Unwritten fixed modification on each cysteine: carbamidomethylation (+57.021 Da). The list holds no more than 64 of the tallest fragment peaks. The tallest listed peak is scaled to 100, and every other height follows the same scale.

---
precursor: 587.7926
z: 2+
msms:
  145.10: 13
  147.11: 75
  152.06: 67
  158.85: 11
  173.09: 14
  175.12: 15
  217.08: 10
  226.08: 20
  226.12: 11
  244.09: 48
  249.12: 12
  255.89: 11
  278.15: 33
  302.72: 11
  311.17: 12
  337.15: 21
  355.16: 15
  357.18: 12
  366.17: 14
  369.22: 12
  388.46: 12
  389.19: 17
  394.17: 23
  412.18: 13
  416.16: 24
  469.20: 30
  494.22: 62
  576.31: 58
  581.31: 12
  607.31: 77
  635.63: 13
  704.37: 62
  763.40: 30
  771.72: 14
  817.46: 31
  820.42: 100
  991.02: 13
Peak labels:
y1: 147.11
y2: 278.15
y4: 494.22
y5: 607.31
y7: 763.40
y8: 820.42
b4: 355.16
b5: 412.18
b6: 469.20
y3-H2O: 389.19
b4-H2O: 337.15
b5-H2O: 394.17
a3: 226.12
int. AT-CO: 145.10
int. AT: 173.09
int. SE: 217.08
Peptide call: [-17.0265]-QAATGGVISEMK - confident
Modifications: cyclisation to pyroglutamate on the N-terminus
Chemical formula: C49H83N13O18S
Theoretical neutral mass: 1173.5700 Da
Mass error: +0.6 ppm
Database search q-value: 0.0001
Protein match: Ribosome biogenesis protein NOP53 (Y39B6A.33, Q9NEU5)
Location: 39-50
Protein's organism: Caenorhabditis elegans
Measured neutral mass: 1173.571 Da
Residues whose order the peaks leave open: Q1-T4, S9-E10

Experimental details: Sample from Caenorhabditis elegans. Conditions of this sample: material: whole worm lysate, RNA bait pulldown; time: gravid adult; medium: NGM plates with E. coli HB101. Digestion of the proteins employed trypsin. Tandem mass spectra were obtained on Q Exactive. The peak lists were processed by MaxQuant, which moves fragments of known charge to their 1+ m/z.